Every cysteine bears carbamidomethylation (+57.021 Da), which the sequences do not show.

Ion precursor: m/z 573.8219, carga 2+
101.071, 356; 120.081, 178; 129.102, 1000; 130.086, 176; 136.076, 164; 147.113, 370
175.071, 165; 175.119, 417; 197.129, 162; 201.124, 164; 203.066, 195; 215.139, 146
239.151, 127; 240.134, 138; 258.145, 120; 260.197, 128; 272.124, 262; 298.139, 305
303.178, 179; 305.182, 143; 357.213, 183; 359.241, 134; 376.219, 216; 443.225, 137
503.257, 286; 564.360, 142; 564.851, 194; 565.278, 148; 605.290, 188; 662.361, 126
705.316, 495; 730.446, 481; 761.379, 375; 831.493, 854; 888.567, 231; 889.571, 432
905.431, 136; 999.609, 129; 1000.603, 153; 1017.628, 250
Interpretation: DSITGVVVASAK [confident, 99%]
Calculated mass: 1145.6292 Da; Share of listed intensity explained: 44%; Backbone bonds with an ion: 6 of 11; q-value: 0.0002; Protein: Probable fatty oxidation protein FadB (fadB, O53872); Taxon: Mycobacterium tuberculosis; Neutral mass: 1145.629 Da; Order taken from the database: D1-S2, G5-V8, S10-A11
Identified fragments: y1-H2O+ 129.102; y9+ 831.493; y8+ 730.446; y1+ 147.113; b3-H2O+ 298.139; y4+ 376.219; b2+ 203.066; y8-NH3++ 357.213; y1-NH3+ 130.086; a2+ 175.071; y2-NH3+ 201.124; y3+ 305.182; TGV-H2O internal 240.134; TGV internal 258.145
Probable co-eluting peptide: QISNLQQSISDAEQR [z=3] - y1+ 175.119; y2+ 303.178; b4+ 443.225; y4+ 503.257; y6+ 705.316; y8+ 905.431

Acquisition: The study covers Homo sapiens and Mycobacterium tuberculosis H37Rv. Conditions of this sample: material: exhaled breath condensate; extract: total protein, trypsin digest. The protease here was trypsin. Run on Q Exactive HF-X.